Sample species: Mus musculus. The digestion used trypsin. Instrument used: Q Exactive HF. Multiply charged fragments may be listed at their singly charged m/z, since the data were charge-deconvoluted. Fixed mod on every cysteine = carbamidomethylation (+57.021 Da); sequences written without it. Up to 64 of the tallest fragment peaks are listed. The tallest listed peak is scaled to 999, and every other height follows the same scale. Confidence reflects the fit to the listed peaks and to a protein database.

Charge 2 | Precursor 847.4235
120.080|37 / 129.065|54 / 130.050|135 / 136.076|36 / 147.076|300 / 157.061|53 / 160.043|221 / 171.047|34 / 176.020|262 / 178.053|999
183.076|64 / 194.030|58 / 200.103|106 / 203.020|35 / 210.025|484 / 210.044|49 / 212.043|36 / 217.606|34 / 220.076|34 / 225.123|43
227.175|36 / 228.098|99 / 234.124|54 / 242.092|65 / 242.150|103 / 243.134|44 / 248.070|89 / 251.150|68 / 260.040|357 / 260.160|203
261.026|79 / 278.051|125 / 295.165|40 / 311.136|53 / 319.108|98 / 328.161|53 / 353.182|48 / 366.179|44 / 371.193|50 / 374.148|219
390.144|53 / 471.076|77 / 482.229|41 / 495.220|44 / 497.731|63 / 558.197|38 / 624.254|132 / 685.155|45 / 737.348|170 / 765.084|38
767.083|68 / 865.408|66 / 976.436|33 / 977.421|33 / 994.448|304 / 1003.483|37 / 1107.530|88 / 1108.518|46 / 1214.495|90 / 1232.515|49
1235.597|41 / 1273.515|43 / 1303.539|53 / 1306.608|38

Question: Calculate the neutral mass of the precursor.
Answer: Subtract 1.00728 from the m/z and multiply the result by 2: 1692.832 Da.

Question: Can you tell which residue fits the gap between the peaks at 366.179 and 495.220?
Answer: The peaks are 129.041 apart, matching glutamate (E) with residue mass 129.043.

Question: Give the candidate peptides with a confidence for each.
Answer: LHDEEIQELQAQIQ, probability 0.99

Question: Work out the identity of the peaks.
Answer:
y1	147.076
y2	260.160
b2	251.150
b3	366.179
b4	495.220
b5	624.254
b6	737.348
b7	865.408
b8	994.448
b8++	497.731
b9	1107.530
b10	1235.597
b11	1306.608
y1-H2O	129.065
y1-NH3	130.050
y2-H2O	242.150
y2-NH3	243.134
y3-NH3	371.193
b8-H2O	976.436
b8-NH3	977.421
internal-QAQ	328.161

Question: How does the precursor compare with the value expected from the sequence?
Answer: Theory gives m/z 847.4232; the error is then +0.3 ppm.

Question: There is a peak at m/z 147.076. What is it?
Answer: You are looking at y1 at m/z 147.076, which corresponds to the last residue (Q), charge 1+.

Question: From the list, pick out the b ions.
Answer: b2, b3, b4, b5, b6, b7, b8, b9, b10 and b11.